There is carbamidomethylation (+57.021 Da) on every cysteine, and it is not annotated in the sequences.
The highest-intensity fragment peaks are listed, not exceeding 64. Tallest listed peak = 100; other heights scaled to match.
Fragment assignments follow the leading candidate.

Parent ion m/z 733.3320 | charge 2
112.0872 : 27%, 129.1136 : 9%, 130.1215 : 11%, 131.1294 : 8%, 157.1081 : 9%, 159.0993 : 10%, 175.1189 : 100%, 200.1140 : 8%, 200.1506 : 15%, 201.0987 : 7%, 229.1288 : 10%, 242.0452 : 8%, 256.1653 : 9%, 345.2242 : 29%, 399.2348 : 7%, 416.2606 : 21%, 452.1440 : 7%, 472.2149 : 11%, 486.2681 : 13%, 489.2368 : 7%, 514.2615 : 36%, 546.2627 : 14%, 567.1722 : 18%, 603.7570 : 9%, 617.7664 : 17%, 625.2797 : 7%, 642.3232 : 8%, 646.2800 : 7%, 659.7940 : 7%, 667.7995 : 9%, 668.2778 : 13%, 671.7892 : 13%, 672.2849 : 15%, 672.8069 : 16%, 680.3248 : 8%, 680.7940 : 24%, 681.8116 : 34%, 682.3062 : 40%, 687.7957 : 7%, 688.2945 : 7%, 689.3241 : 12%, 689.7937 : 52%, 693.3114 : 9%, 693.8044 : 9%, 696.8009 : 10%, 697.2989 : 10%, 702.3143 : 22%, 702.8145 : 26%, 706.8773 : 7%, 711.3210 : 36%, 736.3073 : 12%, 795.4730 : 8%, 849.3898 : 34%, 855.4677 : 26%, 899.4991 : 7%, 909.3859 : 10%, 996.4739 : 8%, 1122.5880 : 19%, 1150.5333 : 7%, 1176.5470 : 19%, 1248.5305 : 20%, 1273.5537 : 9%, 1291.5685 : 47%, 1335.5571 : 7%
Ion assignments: 175.1189 y1 +R, 489.2368 y4 +QAD, 899.4991 y8, 399.2348 b3 +LER, 567.1722 b4 +D[Cation:Fe], 1291.5685 b11, 646.2800 b11^2, 157.1081 y1-H2O, 472.2149 y4-NH3, 603.7570 y10-NH3^2, 1335.5571 y11-NH3, 667.7995 y11-H2O^2, 668.2778 y11-NH3^2, 1273.5537 b11-H2O, 112.0872 imm R-NH3, 129.1136 imm R
Putative peptide: LERDPVITQADR + an iron(III) ion in place of three protons (+52.911 Da) (site open)
Confidence: less likely, 35%
Neutral mass: 1464.649 Da

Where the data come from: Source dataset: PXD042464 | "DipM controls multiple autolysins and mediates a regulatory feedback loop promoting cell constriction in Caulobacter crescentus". Sample origin: Caulobacter vibrioides. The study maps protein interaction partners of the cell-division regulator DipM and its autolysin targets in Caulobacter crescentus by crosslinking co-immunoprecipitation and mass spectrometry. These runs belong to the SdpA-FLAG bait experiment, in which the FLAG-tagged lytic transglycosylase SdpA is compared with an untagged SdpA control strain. The sample: strain: NA1000 derivative; material: cells; extract: anti-FLAG co-immunoprecipitation after formaldehyde crosslinking. For digestion, trypsin was used. Note that the data were acquired on Q Exactive Plus with HCD fragmentation.